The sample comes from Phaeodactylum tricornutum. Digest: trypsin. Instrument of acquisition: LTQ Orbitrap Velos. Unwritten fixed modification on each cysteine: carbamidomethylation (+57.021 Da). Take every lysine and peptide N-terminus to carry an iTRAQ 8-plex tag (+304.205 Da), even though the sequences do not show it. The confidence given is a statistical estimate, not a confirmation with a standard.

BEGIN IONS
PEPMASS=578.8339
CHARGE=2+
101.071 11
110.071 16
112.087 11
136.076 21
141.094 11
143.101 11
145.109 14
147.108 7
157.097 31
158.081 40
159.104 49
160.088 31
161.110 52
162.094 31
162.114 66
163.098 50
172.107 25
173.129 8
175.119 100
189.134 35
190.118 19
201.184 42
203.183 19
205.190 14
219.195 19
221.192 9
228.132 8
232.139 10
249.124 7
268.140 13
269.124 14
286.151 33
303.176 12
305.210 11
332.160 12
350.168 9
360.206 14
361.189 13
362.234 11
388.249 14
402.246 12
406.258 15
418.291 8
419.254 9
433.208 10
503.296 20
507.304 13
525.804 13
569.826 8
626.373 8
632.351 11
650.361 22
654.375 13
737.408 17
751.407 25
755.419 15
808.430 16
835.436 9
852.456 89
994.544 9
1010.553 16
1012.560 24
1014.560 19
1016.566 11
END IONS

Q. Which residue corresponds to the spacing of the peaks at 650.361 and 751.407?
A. Delta = 101.046; match: threonine (T) (residue mass 101.048).

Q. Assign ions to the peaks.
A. 101.07 Q immonium; 112.09 R-NH3 immonium; 175.12 y1+; 286.15 y2-NH3+; 303.18 y2+; 305.21 tag ion; 332.16 internal-TFT-H2O; 350.17 internal-TFT; 402.25 y3+; 406.26 b1+; 503.30 y4+; 507.30 b2+; 569.83 precursor-H2O++; 626.37 a3+; 632.35 y5-H2O+; 650.36 y5+; 654.38 b3+; 737.41 b4-H2O+; 751.41 y6+; 755.42 b4+

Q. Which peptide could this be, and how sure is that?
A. {"TTFTVQR": 0.99}